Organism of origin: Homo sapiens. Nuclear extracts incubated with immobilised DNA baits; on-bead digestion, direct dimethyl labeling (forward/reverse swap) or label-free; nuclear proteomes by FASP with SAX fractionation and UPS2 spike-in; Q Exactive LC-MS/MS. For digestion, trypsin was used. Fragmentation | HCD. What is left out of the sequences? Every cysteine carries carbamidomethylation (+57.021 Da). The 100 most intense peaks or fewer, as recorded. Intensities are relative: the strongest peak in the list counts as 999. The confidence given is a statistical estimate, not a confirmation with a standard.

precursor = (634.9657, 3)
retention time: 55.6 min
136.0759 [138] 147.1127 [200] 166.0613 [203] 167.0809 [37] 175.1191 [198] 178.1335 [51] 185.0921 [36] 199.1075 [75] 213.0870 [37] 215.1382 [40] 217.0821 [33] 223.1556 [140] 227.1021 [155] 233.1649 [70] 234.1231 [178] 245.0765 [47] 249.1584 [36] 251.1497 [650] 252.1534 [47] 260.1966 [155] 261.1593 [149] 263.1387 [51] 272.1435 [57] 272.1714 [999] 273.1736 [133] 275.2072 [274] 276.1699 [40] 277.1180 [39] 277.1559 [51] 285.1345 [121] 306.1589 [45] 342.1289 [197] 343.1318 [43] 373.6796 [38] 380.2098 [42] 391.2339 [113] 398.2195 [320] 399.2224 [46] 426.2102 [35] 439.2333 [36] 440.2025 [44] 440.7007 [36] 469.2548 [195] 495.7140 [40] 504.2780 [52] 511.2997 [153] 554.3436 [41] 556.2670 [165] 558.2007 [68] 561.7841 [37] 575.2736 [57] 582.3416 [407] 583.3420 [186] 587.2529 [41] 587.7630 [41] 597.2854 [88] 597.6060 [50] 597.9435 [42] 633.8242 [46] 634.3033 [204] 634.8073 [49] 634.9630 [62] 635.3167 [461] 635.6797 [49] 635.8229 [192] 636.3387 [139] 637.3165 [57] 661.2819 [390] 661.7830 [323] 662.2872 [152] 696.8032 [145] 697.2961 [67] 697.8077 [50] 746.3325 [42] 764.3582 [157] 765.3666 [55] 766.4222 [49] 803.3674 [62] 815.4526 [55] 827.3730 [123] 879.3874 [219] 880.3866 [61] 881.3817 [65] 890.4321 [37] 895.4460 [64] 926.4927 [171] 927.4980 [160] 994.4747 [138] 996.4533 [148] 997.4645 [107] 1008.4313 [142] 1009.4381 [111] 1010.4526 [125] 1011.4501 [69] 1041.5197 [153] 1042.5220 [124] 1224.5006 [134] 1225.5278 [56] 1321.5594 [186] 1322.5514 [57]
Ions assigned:
147.1127,y1
223.1556,a2
251.1497,b2
252.1534,b2 isotope
275.2072,y2
373.6796,y6-H2O^2
380.2098,b3-H2O
398.2195,b3
399.2224,b3 isotope
439.2333,b8-H2O^2
440.2025,y7^2
440.7007,y7^2 isotope
469.2548,internal HFLA
495.7140,y8-H2O^2
504.2780,y4
511.2997,b4
554.3436,a5
558.2007,internal PSEED
582.3416,b5
583.3420,b5 isotope
661.2819,y11^2
661.7830,y11^2 isotope
662.2872,y11^2 2nd isotope
696.8032,y12^2
764.3582,y6
765.3666,y6 isotope
766.4222,b7
879.3874,y7
880.3866,y7 isotope
1008.4313,y8
1009.4381,y8 isotope
1224.5006,y10
1321.5594,y11
1322.5514,y11 isotope
Assignment: LHFLAPSEEDEMNDKK
Posterior probability: 0.90
PTMs: none
Intensity explained: 42%
Observed mass: 1901.875 Da